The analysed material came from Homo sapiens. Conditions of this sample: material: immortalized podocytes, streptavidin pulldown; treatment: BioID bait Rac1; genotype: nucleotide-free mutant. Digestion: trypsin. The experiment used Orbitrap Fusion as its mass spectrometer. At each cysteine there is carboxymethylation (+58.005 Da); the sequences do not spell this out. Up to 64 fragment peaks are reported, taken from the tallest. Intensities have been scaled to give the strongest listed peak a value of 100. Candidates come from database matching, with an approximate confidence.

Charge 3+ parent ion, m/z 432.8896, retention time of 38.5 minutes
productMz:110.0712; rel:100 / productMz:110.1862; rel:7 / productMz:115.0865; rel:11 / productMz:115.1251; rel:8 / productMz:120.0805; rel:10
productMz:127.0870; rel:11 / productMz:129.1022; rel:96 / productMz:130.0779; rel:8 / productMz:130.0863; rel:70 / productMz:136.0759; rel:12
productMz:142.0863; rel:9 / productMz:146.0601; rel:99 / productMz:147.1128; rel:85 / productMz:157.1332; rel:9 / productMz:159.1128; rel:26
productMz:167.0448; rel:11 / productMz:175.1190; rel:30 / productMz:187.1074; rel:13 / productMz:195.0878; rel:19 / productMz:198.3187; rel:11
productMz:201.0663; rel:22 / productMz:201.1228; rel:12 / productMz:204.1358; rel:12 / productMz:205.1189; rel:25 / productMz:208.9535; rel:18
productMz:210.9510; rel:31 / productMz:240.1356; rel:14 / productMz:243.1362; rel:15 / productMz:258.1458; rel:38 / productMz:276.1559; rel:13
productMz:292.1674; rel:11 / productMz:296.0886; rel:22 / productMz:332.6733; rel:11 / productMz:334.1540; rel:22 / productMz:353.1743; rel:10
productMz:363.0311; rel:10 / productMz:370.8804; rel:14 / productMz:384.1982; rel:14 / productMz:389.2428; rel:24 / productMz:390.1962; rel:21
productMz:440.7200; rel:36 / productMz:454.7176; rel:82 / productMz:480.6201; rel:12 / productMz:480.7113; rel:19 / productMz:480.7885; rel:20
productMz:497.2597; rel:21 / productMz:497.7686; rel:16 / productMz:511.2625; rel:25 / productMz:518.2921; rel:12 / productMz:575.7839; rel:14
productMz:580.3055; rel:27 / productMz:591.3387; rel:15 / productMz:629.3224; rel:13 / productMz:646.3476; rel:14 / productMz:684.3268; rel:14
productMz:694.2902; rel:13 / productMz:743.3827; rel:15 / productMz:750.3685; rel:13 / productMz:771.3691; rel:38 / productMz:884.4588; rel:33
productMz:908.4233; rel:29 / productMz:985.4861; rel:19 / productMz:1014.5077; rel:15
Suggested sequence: HGGLREEELEK - firm, 99%
Modifications: none | Calculated mass: 1295.6470 Da | Mass error: -0.0 ppm | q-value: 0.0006 | From protein: Partitioning defective 3 homolog B (PARD3B, Q8TEW8) | Protein positions: 897-907 | Taxon: Homo sapiens | Precursor neutral mass: 1295.647 Da | Order not shown by the fragments: G3-E7
Peak labels: 110.0712 [immonium H], 129.1022 [y1-H2O], 130.0863 [y1-NH3], 147.1128 [y1], 195.0878 [b2], 258.1458 [y2-H2O], 276.1559 [y2], 389.2428 [y3], 390.1962 [b7++], 454.7176 [b8++], 511.2625 [b9++], 518.2921 [y4], 575.7839 [b10++], 580.3055 [y10++], 629.3224 [y5-H2O], 908.4233 [b8]